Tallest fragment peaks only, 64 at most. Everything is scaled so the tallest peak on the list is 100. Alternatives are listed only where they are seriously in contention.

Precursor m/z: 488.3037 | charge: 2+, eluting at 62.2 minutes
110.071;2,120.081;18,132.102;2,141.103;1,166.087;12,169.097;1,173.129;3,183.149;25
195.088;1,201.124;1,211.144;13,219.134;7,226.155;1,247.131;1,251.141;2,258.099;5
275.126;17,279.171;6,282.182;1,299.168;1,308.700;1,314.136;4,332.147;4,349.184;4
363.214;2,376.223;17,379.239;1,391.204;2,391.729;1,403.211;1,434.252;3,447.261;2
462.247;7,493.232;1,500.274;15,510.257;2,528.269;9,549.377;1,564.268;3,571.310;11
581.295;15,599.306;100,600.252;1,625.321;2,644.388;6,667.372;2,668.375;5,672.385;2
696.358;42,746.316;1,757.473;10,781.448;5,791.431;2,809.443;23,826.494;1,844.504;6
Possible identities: {"KPHAPIISI": 0.90}
Calculated mass: 974.5913 Da | Precursor error: +1.6 ppm | Share of listed intensity explained: 10% | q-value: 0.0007 | From protein: Rho GTPase-activating protein 29 (ARHGAP29, Q52LW3) | Taxon: Homo sapiens | Neutral mass: 974.593 Da | Stretches of unproven order: K1-P2, P5-I6
What each peak is: y1 (132.102); y2 (219.134); b2 (226.155); b3 (363.214); b4 (434.252); b6 (644.388); b7 (757.473); b7^2 (379.239); b8 (844.504); y2-H2O (201.124); b8-H2O (826.494); H immonium (110.071)

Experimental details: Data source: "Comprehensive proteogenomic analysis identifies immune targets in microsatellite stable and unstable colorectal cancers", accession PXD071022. Sample from Homo sapiens. Experimental condition: material: primary tumor tissue (colon); clinical group: colorectal adenocarcinoma; extract: HLA class I peptides (W6/32 immunoprecipitation). The spectra come from peptides that were not subjected to protease digestion. The peptides were measured on Orbitrap Ascend.